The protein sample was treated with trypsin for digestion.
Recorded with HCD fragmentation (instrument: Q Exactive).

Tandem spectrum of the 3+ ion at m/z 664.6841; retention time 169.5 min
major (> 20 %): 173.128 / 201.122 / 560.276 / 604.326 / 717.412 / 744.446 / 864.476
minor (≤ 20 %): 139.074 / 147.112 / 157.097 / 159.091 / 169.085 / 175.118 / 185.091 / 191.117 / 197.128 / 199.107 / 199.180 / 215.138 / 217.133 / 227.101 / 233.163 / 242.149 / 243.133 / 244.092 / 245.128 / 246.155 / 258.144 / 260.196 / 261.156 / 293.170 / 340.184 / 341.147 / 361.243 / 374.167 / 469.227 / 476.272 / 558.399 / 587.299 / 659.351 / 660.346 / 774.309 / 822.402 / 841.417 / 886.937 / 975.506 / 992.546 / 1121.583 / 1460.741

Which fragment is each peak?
[(147.112, "y1"), (157.097, "int SP-28"), (173.128, "a2"), (185.091, "int SP"), (197.128, "int TI-18"), (199.107, "int PE-28"), (201.122, "b2"), (215.138, "int TI"), (217.133, "int PF-28"), (227.101, "int PE"), (233.163, "int FL-28"), (242.149, "int LQ"), (243.133, "int EL"), (244.092, "int QD"), (245.128, "int PF"), (260.196, "y2"), (261.156, "int FL"), (340.184, "int PEL"), (361.243, "y3"), (374.167, "int FPE"), (469.227, "int PELE"), (476.272, "y4"), (587.299, "y5-17"), (604.326, "y5"), (717.412, "y6"), (864.476, "y7"), (975.506, "y8-17"), (992.546, "y8"), (1121.583, "y9"), (1460.741, "y12")]

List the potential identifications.
SISPFPELEQFLQDTIK
How sure: 0.99

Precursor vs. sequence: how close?
Error in ppm: +2.7 (calculated m/z 664.6823).

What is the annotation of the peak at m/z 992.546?
mz=992.546; ion=y8; description=the last 8 residues (QFLQDTIK), charge 1+

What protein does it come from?
FAD synthase (Flad1, Q8R123), residues 343 to 359.

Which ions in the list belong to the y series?
y1, y2, y3, y4, y5, y6, y7, y8, y9 and y12.